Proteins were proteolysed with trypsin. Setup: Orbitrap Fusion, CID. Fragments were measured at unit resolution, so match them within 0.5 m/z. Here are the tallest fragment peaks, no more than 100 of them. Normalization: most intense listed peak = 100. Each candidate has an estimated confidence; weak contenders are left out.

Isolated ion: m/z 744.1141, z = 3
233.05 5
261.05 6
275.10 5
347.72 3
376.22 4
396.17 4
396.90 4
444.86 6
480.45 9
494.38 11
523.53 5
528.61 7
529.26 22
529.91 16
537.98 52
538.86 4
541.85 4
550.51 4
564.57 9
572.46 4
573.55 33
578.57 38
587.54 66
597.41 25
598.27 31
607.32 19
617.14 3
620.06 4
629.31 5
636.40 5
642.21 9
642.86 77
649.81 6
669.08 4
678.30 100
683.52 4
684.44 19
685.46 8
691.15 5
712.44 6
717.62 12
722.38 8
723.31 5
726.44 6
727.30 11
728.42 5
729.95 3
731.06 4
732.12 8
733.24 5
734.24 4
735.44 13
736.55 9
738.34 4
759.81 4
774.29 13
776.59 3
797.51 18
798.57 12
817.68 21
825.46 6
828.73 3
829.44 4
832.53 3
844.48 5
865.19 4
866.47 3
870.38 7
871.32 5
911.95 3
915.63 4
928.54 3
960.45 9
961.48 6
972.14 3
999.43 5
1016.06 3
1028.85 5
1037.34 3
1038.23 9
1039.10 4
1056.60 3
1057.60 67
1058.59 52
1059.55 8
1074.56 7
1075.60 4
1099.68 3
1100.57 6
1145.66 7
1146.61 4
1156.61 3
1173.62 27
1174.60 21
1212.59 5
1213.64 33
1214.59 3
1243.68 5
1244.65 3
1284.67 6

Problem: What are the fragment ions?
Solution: 597.41 (y5), 684.44 (y6 +S), 797.51 (y7 +L), 960.45 (y8 +Y), 1057.60 (y9 +P), 529.26 (y9++), 1243.68 (y11 +SV), 494.38 (b7++), 1074.56 (b8 +S), 537.98 (b8++), 1173.62 (b9 +V), 587.54 (b9++), 717.62 (b11++ +PY), 774.29 (b12++ +L), 972.14 (b16++), 1056.60 (b8-H2O), 578.57 (b9-H2O++ or y10++), 817.68 (y15++ or b13++), 685.46 (y6 M+1), 961.48 (y8 M+1), 1058.59 (y9 M+1), 1075.60 (b8 M+1), 1174.60 (b9 M+1), 1244.65 (y11 M+1)

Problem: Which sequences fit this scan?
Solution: [+229.1629]-RPNPPPVSVPYLSPLVLR [firm]

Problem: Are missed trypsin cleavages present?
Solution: Zero missed sites.

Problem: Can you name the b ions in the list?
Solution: b7, b8, b9, b11, b12 and b16.